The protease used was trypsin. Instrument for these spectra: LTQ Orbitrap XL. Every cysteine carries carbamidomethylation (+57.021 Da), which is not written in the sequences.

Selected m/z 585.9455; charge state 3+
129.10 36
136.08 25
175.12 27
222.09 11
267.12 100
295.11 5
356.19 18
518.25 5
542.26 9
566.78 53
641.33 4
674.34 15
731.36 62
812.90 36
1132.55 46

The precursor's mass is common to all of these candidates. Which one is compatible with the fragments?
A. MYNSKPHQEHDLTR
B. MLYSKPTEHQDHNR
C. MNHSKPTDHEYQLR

A
In terms of matched b and y ions, the counts are 9 for A, 2 for B and 2 for C.

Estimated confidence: 0.99
Labelled peaks:
immonium Y: 136.08
y1: 175.12
a2: 267.12
b2: 295.11
y8++: 518.25
y9++: 566.78
y5: 641.33
y11++: 674.34
y12++: 731.36
y13++: 812.90
y9: 1132.55